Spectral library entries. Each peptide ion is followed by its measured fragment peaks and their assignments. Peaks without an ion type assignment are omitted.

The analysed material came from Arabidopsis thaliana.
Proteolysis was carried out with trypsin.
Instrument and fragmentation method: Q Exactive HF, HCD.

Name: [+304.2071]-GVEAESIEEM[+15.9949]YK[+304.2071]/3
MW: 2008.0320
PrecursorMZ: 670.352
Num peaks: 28
102.055 29 imm E
136.076 38 imm Y
173.129 13 internal SI-28
199.071 11 internal ES-18
201.087 9 internal EA
201.123 9 internal SI
217.082 10 internal ES
259.093 9 internal EE
270.108 13 internal AES-18
288.118 7 internal AES
305.214 17 tag ion
362.236 8 b1
451.320 100 y1
461.304 25 b2
562.353 8 a3
590.347 62 b3
614.383 63 y2
661.384 48 b4
697.420 16 y3-64
761.420 10 y3
790.426 45 b5
826.462 13 y4-64
849.464 7 a6
859.447 61 b6-18
877.458 58 b6
890.460 7 y4
955.503 10 y5-64
972.532 7 b7-18
Certainty: 99%

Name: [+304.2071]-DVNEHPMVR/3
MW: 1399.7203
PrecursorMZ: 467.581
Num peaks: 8
102.056 29 imm E
110.072 86 imm H
158.093 20 y1-17
175.119 100 y1
305.214 36 tag ion
420.241 33 b1
502.281 70 y4
633.353 23 b3
Certainty: 98%

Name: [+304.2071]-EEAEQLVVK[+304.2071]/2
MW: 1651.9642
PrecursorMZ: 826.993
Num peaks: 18
102.056 10 imm E
305.214 36 tag ion
434.258 42 b1
451.321 100 y1
535.307 11 a2
550.391 64 y2
563.300 42 b2
634.339 40 b3
649.457 39 y3
735.387 17 a4
762.548 23 y4
763.381 53 b4
890.611 16 y5
891.438 87 b5
1004.521 82 b6
1090.700 14 y7
1202.665 42 b8
1219.745 9 y8
Certainty: 99%

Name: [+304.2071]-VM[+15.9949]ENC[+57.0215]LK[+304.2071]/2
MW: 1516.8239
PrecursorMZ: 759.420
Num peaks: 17
305.214 31 tag ion
376.288 59 a1
404.283 50 b1
451.320 46 y1
487.320 8 b2-64
551.320 6 b2
564.404 13 y2
616.363 10 b3-64
724.434 14 y3
727.420 100 prec-64^2
730.404 9 b4-64
838.477 18 y4
890.435 13 b5-64
949.510 6 y5-18
967.519 10 y5
1003.520 10 b6-64
1050.557 28 y6-64
Certainty: 99%